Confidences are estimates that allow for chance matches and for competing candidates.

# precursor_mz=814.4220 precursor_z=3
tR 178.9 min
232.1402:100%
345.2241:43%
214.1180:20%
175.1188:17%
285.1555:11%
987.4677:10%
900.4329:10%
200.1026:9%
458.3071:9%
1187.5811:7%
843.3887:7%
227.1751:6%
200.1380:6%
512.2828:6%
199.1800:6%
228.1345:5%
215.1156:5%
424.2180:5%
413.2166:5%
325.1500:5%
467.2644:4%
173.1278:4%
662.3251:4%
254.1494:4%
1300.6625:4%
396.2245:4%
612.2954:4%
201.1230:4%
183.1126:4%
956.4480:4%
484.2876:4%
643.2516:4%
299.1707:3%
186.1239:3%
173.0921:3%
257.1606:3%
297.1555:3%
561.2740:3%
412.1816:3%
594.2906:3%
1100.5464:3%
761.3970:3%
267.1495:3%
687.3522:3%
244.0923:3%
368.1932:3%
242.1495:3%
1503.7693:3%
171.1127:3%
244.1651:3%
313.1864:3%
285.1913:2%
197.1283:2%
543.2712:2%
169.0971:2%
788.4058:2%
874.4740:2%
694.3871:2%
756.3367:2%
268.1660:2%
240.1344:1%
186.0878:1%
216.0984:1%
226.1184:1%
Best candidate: GGVAQVSIQDSVISLSGPHC[Trioxidation]IIGR
Confidence: fairly confident, 85%
Close rivals: none
Chemical formula: C102H173N31O36S
Precursor error: +2.5 ppm
Explained intensity: 77%
Bonds covered: 13 of 23
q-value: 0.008
Neutral mass: 2440.244 Da
Peak identities: 171.1127 internal VA; 173.1278 internal SI-CO; 175.1188 y1; 183.1126 internal SI-H2O; 186.1239 a3; 199.1800 internal II-CO; 200.1026 internal AQ; 200.1380 internal QV-CO; 201.1230 internal SI; 214.1180 b3; 215.1156 y2-NH3; 216.0984 internal QD-CO; 227.1751 internal II; 228.1345 internal QV; 232.1402 y2; 242.1495 internal IQ; 244.0923 internal QD; 257.1606 a4; 285.1555 b4; 299.1707 internal VAQ; 345.2241 y3; 413.2166 b5; 458.3071 y4; 484.2876 a6; 512.2828 b6; 594.2906 y11(2+); 694.3871 b8-H2O; 900.4329 y8; 987.4677 y9; 1100.5464 y10; 1187.5811 y11; 1300.6625 y12

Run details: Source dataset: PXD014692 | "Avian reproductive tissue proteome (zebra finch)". The analysed material came from Taeniopygia guttata. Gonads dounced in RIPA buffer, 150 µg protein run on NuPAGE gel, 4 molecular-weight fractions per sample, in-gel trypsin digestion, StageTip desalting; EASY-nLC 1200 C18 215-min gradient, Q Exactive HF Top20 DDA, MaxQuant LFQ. Digestion was done with trypsin. Ions fragmented via HCD.